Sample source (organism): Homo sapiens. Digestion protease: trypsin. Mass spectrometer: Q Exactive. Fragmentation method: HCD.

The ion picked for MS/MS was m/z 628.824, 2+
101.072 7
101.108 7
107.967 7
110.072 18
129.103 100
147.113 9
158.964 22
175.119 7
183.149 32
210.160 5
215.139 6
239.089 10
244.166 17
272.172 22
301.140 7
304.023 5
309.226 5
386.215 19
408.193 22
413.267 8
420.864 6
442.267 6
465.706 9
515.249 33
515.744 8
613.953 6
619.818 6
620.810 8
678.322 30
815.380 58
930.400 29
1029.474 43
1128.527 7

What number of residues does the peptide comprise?
10 residues in total.

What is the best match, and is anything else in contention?
KVVDHYENPR
Probability: 0.99
Alternative assignments: none found

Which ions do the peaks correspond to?
y1 (175.12); y2 (272.17); y3 (386.22); y5 (678.32); y6 (815.38); y6(2+) (408.19); y7 (930.40); y7(2+) (465.71); y8 (1029.47); b4 (442.27); b2-H2O (210.16); b3-H2O (309.23); a1 (101.11); precursor-H2O(2+) (619.82); Imm-H (110.07)

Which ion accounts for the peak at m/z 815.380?
Ion y6 is the peak at m/z 815.380: the last 6 residues (HYENPR), charge 1+.

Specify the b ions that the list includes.
b4.

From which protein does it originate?
Iron-sulfur cluster assembly enzyme ISCU (ISCU, Q9H1K1), residues 38 to 47.

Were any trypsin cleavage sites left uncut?
Count: 1. Location: after K1.